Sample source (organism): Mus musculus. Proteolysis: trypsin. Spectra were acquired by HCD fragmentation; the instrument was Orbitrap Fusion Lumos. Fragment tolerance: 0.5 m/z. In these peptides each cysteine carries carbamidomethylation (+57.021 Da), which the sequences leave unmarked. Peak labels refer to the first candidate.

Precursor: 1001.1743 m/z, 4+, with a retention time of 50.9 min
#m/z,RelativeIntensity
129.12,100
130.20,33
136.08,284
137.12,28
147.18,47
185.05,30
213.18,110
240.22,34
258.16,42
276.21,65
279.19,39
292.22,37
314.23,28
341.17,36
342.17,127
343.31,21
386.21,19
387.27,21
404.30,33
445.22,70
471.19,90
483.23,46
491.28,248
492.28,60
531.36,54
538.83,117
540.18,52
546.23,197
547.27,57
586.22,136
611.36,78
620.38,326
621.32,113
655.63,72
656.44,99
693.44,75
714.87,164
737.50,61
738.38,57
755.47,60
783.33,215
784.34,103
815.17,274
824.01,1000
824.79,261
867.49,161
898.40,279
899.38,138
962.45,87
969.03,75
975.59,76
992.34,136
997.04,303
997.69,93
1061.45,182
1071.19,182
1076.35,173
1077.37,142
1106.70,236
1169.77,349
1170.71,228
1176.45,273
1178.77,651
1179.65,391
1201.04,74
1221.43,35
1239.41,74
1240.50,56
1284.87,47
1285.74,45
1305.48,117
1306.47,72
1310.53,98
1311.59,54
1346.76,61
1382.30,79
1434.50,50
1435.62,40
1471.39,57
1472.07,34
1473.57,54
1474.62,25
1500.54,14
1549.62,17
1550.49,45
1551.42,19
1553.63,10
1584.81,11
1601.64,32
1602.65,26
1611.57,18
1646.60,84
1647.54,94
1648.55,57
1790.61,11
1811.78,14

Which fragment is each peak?
y1: 147.18
y2: 276.21
y3: 404.30
y4: 491.28
y6: 783.33
y7: 898.40
y8: 1061.45
y8^2+: 531.36
y9: 1176.45
y10: 1305.48
y11: 1434.50
y12: 1549.62
y13: 1646.60
y13^2+: 824.01
y14^2+: 867.49
y15: 1790.61
y21^2+: 1201.04
y23^2+: 1346.76
y24^2+: 1382.30
b5: 445.22
b6: 546.23
b10: 962.45
b11: 1076.35
b11^2+: 538.83
b12: 1239.41
b13: 1310.53
b14: 1473.57
b14^2+: 737.50
b15: 1601.64
b20^2+: 1071.19
b21^2+: 1106.70
b23^2+: 1178.77
b28^2+: 1471.39
y1-H2O: 129.12
y2-H2O: 258.16
b2-H2O: 185.05
b12-H2O: 1221.43
b23-H2O^2+: 1169.77
y5 or b12^2+: 620.38
p-H2O^4+: 997.04
imm Y: 136.08
y4 13C: 492.28
b6 13C: 547.27
y6 13C: 784.34
y7 13C: 899.38
b11 13C: 1077.37
b12 13C: 1240.50
y10 13C: 1306.47
b13 13C: 1311.59
y11 13C: 1435.62
b14 13C: 1474.62
b15 13C: 1602.65
y13 13C: 1647.54

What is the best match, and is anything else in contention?
1) DSGGKTPGDFNYAYQKPENAAGSPDEEDYDYESQEK: 99%